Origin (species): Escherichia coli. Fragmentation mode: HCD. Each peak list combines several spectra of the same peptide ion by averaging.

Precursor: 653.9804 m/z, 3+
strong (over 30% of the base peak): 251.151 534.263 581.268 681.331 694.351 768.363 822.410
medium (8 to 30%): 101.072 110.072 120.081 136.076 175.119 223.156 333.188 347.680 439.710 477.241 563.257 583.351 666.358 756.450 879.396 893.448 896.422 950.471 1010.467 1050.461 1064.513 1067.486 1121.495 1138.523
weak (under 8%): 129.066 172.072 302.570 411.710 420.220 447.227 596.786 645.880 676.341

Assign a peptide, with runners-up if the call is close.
{"HLGGTDIQAGNQSFGGSSAR": "near certain"}

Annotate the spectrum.
581.27 -> b6; 768.36 -> y8; 534.26 -> y6; 681.33 -> y7; 694.35 -> b7; 822.41 -> b8; 251.15 -> b2; 1067.49 -> y11; 101.07 -> imm(Q); 1138.52 -> y12; 175.12 -> y1; 896.42 -> y9; 477.24 -> y5; 120.08 -> imm(F); 223.16 -> a2; 110.07 -> imm(H); 893.45 -> b9; 347.68 -> b7^2; 1050.46 -> y11-17; 950.47 -> b10; 1010.47 -> y10; 666.36 -> a7; 1064.51 -> b11; 879.40 -> y9-17; 1121.50 -> y12-17; 333.19 -> y3; 439.71 -> y9-18^2; 563.26 -> b6-18; 172.07 -> int GN; 411.71 -> b8^2; 447.23 -> b9^2; 596.79 -> b12^2; 420.22 -> y4; 676.34 -> b7-18; 129.07 -> int AG

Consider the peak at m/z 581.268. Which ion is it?
The ion observed at m/z 581.268 is b6. It represents the first 6 residues (HLGGTD), charge 1+.

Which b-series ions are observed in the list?
b2, b6, b7, b8, b9, b10, b11 and b12.

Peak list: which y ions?
y1, y3, y4, y5, y6, y7, y8, y9, y10, y11 and y12.